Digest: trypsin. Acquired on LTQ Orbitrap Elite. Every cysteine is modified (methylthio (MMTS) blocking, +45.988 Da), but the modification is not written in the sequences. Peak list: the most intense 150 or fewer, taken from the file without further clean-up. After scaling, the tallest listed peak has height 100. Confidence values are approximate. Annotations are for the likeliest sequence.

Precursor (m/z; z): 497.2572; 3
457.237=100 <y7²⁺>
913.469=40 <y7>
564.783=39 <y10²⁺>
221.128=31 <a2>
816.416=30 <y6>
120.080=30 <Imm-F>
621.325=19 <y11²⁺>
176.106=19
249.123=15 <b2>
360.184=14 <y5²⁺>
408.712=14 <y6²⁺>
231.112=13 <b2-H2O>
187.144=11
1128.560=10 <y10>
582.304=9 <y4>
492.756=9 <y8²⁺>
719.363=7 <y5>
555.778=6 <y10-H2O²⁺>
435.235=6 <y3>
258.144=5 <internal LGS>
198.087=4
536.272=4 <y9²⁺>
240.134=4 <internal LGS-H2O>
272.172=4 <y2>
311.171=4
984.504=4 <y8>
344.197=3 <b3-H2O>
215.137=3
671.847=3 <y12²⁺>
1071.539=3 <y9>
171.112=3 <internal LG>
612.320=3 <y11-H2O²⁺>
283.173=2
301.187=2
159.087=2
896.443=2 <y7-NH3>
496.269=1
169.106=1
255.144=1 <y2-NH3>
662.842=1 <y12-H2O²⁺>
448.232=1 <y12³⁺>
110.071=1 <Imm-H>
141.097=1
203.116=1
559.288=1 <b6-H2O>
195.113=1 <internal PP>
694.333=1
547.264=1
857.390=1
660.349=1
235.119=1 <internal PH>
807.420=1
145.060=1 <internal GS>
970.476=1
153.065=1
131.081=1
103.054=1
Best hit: FTLGSAPPHFYPR
Certainty: secure, 99%
Mods: none
Elemental formula: C72H100N18O17
Monoisotopic mass: 1488.7514 Da
Share of listed intensity explained: 88%
Neutral mass: 1488.750 Da
Order not shown by the fragments: P12-R13